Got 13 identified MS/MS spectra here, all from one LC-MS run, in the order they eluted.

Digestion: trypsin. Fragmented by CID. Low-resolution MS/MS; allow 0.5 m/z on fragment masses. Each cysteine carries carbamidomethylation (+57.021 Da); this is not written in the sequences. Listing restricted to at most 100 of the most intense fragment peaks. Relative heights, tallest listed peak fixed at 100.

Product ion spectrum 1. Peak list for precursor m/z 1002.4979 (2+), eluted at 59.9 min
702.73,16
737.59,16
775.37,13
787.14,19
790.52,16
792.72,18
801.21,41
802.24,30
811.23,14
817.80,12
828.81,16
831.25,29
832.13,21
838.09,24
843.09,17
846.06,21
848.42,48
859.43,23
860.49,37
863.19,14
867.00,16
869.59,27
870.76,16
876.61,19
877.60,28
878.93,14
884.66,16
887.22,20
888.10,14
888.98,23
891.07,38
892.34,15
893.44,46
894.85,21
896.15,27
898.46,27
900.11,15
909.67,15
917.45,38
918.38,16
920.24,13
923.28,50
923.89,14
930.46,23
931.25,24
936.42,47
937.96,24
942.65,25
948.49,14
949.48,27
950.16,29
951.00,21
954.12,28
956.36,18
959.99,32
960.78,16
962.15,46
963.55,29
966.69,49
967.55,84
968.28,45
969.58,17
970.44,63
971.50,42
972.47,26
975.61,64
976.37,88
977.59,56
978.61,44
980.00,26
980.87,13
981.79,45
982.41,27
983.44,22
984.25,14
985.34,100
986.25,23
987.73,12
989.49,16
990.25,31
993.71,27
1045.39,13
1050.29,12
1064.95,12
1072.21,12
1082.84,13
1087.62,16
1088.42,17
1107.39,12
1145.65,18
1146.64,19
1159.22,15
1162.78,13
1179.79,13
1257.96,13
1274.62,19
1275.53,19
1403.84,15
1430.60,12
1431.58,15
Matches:
1. KTENTGVELDDVWELQK 0.90
Modified residues: none | Explained intensity: 7% | Neutral mass: 2002.981 Da | Residues whose order the peaks leave open: K1-T5, G6-V7, L9-D10, D11-K17
Marked peaks: b8 at 859.43, y7 at 917.45, y7 M+1 at 918.38, precursor-H2O++ at 993.71, b10 at 1087.62, y9 at 1145.65, y10 at 1274.62, y10 M+1 at 1275.53, y12 at 1430.60

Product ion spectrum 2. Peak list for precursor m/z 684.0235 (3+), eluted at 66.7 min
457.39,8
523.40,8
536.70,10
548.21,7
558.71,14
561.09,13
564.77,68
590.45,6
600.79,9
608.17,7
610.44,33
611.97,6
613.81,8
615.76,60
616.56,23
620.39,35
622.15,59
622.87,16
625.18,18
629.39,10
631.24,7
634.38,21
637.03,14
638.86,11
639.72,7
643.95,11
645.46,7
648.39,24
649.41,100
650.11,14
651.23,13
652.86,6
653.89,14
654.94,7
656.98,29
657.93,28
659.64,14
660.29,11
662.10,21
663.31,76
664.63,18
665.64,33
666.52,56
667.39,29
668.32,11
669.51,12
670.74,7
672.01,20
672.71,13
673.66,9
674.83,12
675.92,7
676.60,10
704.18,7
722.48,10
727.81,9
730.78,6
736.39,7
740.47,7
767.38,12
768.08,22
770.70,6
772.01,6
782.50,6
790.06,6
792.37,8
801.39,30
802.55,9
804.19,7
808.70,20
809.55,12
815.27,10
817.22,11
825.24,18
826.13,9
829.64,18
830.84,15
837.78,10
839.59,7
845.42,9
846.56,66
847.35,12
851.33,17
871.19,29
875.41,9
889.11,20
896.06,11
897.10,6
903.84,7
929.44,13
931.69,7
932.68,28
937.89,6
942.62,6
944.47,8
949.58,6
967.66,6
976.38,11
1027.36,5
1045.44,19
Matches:
1. VSSQDYGRDLQSVQNLLK 0.99
Modified residues: none | Explained intensity: 18% | Neutral mass: 2049.049 Da | Residues whose order the peaks leave open: V1-S2, Y6-L10, S12-Q14, L17-K18
Marked peaks: y16+++ at 622.15, b6-NH3 at 663.31, y13++ at 767.38, b14++ at 782.50, y7 at 801.39, y7 M+1 at 802.55, y14++ at 825.24, b15++ at 839.59, b8-H2O at 875.41, y15++ at 889.11, b16++ at 896.06, y8 at 929.44, y16++ at 932.68

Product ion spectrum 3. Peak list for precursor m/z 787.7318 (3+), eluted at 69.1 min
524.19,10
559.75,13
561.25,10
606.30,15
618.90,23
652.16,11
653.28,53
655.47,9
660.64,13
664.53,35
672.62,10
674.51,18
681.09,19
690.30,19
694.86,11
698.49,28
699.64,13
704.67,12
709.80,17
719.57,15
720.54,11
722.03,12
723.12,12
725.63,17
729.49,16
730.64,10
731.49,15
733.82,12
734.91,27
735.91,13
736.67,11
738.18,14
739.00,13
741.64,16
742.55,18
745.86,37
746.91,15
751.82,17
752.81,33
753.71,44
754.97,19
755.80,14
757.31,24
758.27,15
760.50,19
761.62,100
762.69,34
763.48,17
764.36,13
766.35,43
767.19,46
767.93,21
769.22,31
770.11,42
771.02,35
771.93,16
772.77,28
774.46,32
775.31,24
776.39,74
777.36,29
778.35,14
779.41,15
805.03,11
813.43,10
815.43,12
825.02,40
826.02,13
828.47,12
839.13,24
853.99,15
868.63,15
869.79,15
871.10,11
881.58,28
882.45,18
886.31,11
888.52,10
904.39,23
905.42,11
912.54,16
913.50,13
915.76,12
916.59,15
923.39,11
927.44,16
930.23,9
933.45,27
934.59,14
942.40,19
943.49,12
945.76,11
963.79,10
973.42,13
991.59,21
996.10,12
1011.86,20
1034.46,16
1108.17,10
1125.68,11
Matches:
1. QRTELNEAWDTLQGLTSDRK 0.99
Modified residues: none | Explained intensity: 12% | Neutral mass: 2360.174 Da | Residues whose order the peaks leave open: Q1-E7, W9-L12, G14-L15, T16-K20
Marked peaks: y5 at 606.30, b12++ at 729.49, y13++ at 745.86, y7 at 776.39, y7 M+1 at 777.36, y8 at 904.39, y8 M+1 at 905.42, b8 at 942.40, b8 M+1 at 943.49, b19++ or y19-H2O++ at 1108.17

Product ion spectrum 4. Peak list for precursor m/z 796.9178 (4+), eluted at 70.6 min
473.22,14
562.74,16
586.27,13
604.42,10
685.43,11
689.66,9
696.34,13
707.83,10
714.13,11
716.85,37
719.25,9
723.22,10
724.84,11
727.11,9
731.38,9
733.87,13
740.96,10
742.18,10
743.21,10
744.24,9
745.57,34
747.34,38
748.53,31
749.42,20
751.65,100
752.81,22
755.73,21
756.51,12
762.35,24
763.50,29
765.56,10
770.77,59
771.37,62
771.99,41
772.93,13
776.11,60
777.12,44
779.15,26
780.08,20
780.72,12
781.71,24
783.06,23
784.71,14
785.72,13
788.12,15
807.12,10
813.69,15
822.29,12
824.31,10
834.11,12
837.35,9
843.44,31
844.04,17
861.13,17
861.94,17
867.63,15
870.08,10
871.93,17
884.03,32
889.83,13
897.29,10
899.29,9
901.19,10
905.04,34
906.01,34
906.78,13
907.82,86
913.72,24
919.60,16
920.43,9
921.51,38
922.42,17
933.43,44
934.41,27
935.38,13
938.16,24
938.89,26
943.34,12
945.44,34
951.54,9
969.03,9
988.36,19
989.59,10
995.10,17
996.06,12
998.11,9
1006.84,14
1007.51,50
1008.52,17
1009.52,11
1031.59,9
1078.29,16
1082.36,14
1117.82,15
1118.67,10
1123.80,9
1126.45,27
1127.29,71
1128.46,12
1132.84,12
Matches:
1. RYGLGSLWPGSSLHTQFQFTPTHLGLQR 0.99
Modified residues: none | Explained intensity: 18% | Neutral mass: 3183.642 Da | Residues whose order the peaks leave open: R1-L7, G10-H14, Q16-T20, T22-H23, G25-R28
Marked peaks: y4 at 473.22, y5 at 586.27, b7 at 747.34, y20+++ at 751.65, b15++ at 807.12, y7 at 824.31, y14++ at 837.35, b24+++ at 905.04, y8 at 921.51, y8 M+1 at 922.42, b8 at 933.43, b8 M+1 at 934.41, y19++ at 1078.29

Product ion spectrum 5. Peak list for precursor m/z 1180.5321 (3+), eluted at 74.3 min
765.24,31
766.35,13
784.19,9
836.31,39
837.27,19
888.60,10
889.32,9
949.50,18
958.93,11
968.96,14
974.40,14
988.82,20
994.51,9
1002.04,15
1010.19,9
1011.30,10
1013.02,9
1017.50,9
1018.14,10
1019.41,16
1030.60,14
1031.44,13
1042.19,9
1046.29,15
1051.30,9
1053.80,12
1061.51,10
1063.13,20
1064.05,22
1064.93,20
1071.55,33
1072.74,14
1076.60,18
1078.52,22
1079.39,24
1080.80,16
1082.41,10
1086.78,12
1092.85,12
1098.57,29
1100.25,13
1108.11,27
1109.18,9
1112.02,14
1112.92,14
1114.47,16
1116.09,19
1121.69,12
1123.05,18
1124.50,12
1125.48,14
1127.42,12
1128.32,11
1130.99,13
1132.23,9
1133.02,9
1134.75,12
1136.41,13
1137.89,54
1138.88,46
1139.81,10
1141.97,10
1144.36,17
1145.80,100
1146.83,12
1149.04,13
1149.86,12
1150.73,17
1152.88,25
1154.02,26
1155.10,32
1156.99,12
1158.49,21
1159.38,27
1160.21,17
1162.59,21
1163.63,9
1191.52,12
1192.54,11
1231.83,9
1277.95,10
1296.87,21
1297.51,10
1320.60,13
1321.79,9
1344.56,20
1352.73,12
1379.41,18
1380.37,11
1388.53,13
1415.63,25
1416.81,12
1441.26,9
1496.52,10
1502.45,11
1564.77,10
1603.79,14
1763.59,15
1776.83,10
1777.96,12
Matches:
1. YLSNAYAREEFASTCPDDEEIELAYEQVAR 0.99
Modified residues: only the fixed ones | Explained intensity: 23% | Neutral mass: 3538.574 Da | Residues whose order the peaks leave open: Y1-F11, P16-D17, D18-E19, Y25-R30
Marked peaks: y6 at 765.24, y6 M+1 at 766.35, y7 at 836.31, y7 M+1 at 837.27, y8 at 949.50, y16++ at 968.96, y17++ at 1019.41, y9-NH3 at 1061.51, y18++ at 1063.13, y9 at 1078.52, y19++ at 1098.57, y10 at 1191.52, y10 M+1 at 1192.54, y11 at 1320.60, y11 M+1 at 1321.79, b11 at 1344.56, b23++ at 1352.73, b12 at 1415.63, b12 M+1 at 1416.81, y13 at 1564.77, y15 at 1776.83, y15 M+1 at 1777.96

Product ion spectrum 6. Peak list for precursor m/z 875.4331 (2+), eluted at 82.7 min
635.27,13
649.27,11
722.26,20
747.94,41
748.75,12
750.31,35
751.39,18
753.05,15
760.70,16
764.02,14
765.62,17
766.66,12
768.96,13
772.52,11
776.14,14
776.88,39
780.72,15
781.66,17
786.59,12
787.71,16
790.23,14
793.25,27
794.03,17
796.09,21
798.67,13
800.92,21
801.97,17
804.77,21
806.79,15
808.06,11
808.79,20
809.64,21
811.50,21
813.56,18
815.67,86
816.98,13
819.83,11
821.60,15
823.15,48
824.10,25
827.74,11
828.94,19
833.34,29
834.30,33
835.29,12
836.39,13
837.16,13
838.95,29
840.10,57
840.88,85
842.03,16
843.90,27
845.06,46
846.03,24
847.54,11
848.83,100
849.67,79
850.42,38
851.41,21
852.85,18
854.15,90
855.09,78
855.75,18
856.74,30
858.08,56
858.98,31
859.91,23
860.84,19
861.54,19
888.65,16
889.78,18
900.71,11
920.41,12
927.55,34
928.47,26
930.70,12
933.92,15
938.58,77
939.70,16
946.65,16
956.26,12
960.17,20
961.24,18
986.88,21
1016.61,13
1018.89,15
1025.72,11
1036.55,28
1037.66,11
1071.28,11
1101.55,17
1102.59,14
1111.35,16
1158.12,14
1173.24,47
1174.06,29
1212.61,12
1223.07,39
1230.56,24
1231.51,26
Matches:
1. GYVSLEDYTSFLIDK 0.90
Modified residues: none | Explained intensity: 6% | Neutral mass: 1748.852 Da | Residues whose order the peaks leave open: G1-L5, D7-Y8, F11-K15
Marked peaks: y5 at 635.27, b6 at 649.27, y6 at 722.26, b8 at 927.55, b8 M+1 at 928.47, y9 at 1101.55, y9 M+1 at 1102.59, y10 at 1230.56

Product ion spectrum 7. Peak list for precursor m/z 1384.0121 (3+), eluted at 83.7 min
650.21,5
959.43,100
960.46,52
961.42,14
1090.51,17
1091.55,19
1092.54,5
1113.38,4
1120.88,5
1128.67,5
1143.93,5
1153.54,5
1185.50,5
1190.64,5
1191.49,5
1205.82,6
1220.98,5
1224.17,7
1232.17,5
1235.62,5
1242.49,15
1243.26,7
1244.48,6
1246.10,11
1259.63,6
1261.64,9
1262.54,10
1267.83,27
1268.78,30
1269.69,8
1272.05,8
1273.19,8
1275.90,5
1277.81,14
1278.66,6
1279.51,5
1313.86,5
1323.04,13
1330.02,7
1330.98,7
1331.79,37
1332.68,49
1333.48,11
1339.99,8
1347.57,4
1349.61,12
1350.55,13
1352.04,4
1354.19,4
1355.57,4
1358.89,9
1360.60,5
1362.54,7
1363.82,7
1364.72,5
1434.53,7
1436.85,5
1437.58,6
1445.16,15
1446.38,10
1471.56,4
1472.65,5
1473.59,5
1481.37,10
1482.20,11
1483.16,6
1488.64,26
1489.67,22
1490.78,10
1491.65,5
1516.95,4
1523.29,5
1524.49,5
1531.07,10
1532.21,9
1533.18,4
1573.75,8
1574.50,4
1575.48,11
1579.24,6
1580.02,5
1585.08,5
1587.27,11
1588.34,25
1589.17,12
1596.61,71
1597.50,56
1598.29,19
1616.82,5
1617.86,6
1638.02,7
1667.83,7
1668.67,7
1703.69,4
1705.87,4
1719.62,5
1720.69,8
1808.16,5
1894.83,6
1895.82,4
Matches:
1. TQLEQLYQWAQVKPNSNQVNLASCCVMPPDLTAFAK 0.90
Modified residues: only the fixed ones | Explained intensity: 54% | Neutral mass: 4149.014 Da | Residues whose order the peaks leave open: Q2-Q8, Q11-V12, P14-V19, S23-C24, P28-K36
Marked peaks: y9 at 959.43, y9 M+1 at 960.46, y10 at 1090.51, b19++ at 1128.67, b20++ at 1185.50, b9 at 1190.64, b21++ at 1242.49, b10 at 1261.64, y23++ at 1267.83, b22-H2O++ at 1268.78, b22++ at 1277.81, y24-NH3++ or y24-H2O++ at 1323.04, y24++ at 1331.79, y12 at 1349.61, y35+++ at 1350.55, y26++ at 1445.16, b25++ at 1481.37, b12 at 1488.64, b12 M+1 at 1489.67, b26++ at 1531.07, y28++ at 1573.75, b27-H2O++ at 1587.27, y14 at 1596.61, y14 M+1 at 1597.50, b13 at 1616.82, b13 M+1 at 1617.86, y15 at 1667.83, y15 M+1 at 1668.67, y17 at 1894.83, y17 M+1 at 1895.82

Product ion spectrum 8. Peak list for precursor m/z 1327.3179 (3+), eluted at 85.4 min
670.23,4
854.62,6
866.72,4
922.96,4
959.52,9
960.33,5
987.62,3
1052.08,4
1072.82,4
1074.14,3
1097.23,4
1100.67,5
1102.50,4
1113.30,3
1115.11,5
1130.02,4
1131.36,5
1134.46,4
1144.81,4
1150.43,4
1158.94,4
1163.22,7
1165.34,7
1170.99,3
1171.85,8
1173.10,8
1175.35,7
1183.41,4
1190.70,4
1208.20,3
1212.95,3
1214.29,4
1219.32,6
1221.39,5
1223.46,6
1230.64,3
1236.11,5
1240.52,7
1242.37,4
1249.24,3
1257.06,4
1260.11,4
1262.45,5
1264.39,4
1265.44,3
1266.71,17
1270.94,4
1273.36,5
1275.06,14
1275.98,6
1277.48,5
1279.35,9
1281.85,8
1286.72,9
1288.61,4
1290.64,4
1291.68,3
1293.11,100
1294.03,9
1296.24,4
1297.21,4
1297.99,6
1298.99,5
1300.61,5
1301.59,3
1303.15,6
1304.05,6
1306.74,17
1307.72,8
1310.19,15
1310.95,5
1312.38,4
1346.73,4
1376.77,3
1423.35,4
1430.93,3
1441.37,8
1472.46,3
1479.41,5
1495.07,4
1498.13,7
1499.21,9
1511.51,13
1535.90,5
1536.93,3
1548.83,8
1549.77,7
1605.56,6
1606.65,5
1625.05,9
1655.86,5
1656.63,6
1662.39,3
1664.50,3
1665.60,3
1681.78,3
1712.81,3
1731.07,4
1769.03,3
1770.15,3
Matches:
1. ESQVLLTLTNPVENLTHVTLLECDEGDPDNINSTAK 0.99
Modified residues: only the fixed ones | Explained intensity: 6% | Neutral mass: 3978.932 Da | Residues whose order the peaks leave open: E1-L6, T7-N10, P11-D27, P28-K36
Marked peaks: b6 at 670.23, y9 at 959.52, y9 M+1 at 960.33, y26++ at 1441.37, b27++ at 1511.51

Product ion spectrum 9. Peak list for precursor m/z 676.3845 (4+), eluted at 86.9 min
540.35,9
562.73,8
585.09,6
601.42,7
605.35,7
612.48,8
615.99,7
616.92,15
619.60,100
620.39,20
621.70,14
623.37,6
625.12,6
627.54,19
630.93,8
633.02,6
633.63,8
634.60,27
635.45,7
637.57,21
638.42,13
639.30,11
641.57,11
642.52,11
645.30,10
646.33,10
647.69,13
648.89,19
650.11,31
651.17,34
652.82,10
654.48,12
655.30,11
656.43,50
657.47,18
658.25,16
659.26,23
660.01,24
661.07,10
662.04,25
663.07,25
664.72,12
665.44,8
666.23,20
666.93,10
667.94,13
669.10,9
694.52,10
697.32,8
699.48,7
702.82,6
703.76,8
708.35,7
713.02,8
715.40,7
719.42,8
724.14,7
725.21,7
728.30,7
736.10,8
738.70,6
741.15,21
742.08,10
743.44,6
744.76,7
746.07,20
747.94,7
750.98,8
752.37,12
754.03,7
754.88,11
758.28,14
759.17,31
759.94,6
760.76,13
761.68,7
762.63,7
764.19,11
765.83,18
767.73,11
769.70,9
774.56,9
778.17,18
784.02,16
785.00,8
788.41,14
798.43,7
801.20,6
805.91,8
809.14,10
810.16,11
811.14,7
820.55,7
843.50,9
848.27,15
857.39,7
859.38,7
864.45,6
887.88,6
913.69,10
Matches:
1. SSIDKNITLLHYLITIVENKYPK 0.99
Modified residues: none | Explained intensity: 4% | Neutral mass: 2701.509 Da | Residues whose order the peaks leave open: S1-I7, T8-Y12, L13-V17, E18-K23
Marked peaks: y11++ at 659.26, b7 at 758.28, y6 at 778.17

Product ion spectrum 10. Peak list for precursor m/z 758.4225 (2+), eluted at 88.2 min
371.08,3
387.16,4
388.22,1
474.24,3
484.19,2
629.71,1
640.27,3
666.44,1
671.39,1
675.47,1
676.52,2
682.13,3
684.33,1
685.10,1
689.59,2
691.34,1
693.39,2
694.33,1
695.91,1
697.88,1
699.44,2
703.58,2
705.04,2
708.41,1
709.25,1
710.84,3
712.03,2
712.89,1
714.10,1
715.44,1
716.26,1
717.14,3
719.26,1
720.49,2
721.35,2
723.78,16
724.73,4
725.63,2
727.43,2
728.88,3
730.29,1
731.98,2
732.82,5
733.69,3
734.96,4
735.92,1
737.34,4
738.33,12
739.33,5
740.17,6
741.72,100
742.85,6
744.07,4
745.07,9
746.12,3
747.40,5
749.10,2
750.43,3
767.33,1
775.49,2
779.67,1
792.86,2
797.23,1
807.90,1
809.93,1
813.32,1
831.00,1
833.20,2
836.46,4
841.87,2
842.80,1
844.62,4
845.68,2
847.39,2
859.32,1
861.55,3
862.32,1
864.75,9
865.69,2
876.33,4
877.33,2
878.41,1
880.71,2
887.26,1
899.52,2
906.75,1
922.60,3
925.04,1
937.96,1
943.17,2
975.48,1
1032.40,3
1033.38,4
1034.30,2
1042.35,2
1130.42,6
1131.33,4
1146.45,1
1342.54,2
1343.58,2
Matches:
1. AWILGVCLESLVR 0.90
Modified residues: only the fixed ones | Explained intensity: 7% | Neutral mass: 1514.830 Da | Residues whose order the peaks leave open: A1-I3, G5-V6, C7-E9, L11-R13
Marked peaks: b3 at 371.08, y3 at 387.16, y3 M+1 at 388.22, y4 at 474.24, b6 at 640.27, y7 at 876.33, y7 M+1 at 877.33, y9 at 1032.40

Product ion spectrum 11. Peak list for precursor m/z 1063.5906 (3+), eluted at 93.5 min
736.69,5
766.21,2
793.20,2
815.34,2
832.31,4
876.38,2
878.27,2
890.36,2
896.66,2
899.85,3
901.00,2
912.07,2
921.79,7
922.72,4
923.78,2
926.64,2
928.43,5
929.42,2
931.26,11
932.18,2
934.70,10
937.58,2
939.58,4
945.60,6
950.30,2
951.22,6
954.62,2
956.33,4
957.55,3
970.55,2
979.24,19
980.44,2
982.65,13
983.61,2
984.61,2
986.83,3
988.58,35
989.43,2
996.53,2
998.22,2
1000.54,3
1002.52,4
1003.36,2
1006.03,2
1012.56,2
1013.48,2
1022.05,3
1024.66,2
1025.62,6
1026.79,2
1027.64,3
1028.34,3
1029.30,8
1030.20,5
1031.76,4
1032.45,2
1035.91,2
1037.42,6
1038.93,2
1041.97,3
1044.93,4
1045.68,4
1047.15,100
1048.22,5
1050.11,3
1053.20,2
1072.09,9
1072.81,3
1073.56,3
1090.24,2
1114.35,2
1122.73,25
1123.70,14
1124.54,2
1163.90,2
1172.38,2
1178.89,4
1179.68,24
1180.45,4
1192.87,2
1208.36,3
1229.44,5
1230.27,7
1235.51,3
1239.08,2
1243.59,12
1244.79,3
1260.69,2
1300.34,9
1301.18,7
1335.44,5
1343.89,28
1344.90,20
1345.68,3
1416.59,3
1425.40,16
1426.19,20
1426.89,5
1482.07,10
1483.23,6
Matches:
1. LLLYSNQLTSVDSGLLSNLGALTELRLER 0.99
Modified residues: none | Explained intensity: 26% | Neutral mass: 3187.750 Da | Residues whose order the peaks leave open: N6-L8, S10-V11, D12-R29
Marked peaks: b8 at 945.60, y18++ at 979.24, y27+++ at 988.58, y20++ at 1072.09, y21++ at 1122.73, y23++ or b24-H2O++ at 1243.59, y24++ at 1300.34, y25++ at 1343.89, y26++ at 1425.40, y27++ at 1482.07

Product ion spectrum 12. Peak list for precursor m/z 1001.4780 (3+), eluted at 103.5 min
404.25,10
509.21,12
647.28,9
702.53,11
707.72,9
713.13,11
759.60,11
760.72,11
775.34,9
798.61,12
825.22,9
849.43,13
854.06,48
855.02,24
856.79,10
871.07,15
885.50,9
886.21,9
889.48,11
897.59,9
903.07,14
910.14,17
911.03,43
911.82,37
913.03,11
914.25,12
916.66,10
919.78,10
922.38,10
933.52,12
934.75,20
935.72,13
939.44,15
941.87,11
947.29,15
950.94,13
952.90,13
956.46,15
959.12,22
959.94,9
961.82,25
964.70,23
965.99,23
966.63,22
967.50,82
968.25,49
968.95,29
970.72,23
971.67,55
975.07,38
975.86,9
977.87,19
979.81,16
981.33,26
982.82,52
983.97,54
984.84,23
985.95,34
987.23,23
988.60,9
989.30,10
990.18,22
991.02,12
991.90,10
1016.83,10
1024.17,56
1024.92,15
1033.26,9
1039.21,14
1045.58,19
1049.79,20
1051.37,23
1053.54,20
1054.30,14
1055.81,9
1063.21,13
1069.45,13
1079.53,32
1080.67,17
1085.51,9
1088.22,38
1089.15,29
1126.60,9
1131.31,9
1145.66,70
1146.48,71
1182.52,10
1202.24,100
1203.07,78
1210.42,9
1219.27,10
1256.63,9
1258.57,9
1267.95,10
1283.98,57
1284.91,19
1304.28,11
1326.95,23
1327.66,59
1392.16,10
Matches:
1. YGESYLDQILNGMDEELGSLEELEKK 0.99
Modified residues: none | Explained intensity: 27% | Neutral mass: 3001.412 Da | Residues whose order the peaks leave open: Y1-S4, L6-D7, G12-E16, G18-L20, E21-L23, E24-K26
Marked peaks: y3 at 404.25, y6 at 775.34, y15++ at 854.06, y16++ at 911.03, b8 at 956.46, y17++ at 967.50, b17++ at 985.95, y18++ at 1024.17, b9 at 1069.45, y19++ at 1088.22, y10 at 1145.66, b10 at 1182.52, y21++ at 1202.24, y22++ at 1283.98

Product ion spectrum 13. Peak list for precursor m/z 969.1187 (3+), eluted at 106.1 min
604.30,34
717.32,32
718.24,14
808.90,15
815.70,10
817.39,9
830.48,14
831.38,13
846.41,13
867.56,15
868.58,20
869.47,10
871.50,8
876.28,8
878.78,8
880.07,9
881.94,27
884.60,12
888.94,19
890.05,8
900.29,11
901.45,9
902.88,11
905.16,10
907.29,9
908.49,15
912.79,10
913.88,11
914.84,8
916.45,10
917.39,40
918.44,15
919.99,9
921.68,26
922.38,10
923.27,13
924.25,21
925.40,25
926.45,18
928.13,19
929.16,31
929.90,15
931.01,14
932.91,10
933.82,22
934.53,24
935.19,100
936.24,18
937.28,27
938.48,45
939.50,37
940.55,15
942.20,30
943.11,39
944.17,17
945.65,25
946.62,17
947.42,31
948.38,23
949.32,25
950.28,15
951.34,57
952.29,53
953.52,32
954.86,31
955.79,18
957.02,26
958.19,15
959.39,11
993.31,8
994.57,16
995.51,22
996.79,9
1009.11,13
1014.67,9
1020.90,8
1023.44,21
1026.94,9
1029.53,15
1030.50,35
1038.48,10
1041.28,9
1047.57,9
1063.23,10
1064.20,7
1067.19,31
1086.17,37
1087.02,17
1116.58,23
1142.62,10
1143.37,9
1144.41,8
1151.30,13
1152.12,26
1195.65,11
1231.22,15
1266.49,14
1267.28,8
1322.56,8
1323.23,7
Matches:
1. ATECCGNQAAGNDALQDVLSLLNDLSR 0.90
Modified residues: only the fixed ones | Explained intensity: 18% | Neutral mass: 2904.334 Da | Residues whose order the peaks leave open: A1-Q8, G11-D17, N23-L25, S26-R27
Marked peaks: y5 at 604.30, y6 at 717.32, y6 M+1 at 718.24, y7 at 830.48, b17++ at 888.94, y8 at 917.39, y8 M+1 at 918.44, b18++ at 938.48, y19++ at 993.31, y9 at 1030.50, b20++ at 1038.48, b10 at 1063.23, b10 M+1 at 1064.20, b21-H2O++ at 1086.17, y22++ or b22-H2O++ at 1142.62, b25++ at 1322.56